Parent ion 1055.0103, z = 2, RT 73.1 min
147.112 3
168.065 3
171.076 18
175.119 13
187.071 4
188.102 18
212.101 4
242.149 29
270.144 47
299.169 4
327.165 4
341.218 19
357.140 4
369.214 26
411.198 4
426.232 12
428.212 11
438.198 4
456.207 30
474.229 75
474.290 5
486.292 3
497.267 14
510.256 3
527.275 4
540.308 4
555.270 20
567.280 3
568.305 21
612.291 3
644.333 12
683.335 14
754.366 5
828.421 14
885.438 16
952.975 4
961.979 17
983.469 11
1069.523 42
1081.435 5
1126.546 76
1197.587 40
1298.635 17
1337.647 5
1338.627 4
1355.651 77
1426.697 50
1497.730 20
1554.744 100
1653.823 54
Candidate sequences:
1. GEP(+15.99)GVVGAAGTAGPSGPSGLP(+15.99)GER, probability 75%
Observed mass: 2108.006 Da
Identified fragments: 171.076: int(P(+15.99)G); 175.119: y_1; 187.071: b_2; 270.144: int(P(+15.99)GV); 299.169: int(VGAA); 327.165: int(TAGP); 357.140: b_4; 369.214: int(P(+15.99)GVV); 426.232: int(P(+15.99)GVVG); 428.212: a_5; 438.198: b_5-H2O; 456.207: b_5; 474.229: y_4; 497.267: int(P(+15.99)GVVGA); 555.270: b_6; 612.291: b_7; 644.333: y_6; 683.335: b_8; 754.366: b_9; 828.421: y_8; 885.438: y_9; 952.975: y_22-H2O²⁺; 961.979: y_22²⁺; 983.469: b_12; 1069.523: y_11; 1126.546: y_12; 1197.587: y_13; 1298.635: y_14; 1337.647: y_15-H2O; 1338.627: y_15-NH3; 1355.651: y_15; 1426.697: y_16; 1497.730: y_17; 1554.744: y_18; 1653.823: y_19

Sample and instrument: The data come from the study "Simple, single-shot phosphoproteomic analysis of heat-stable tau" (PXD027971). Organisms in this study: Macaca mulatta and Rattus norvegicus. Experimental condition: material: dorsolateral prefrontal cortex; time: 25.3 years of age; age group: aged; extract: heat-stable fraction, total lysate (unenriched). Digestion: trypsin. The experiment used Q Exactive as its mass spectrometer.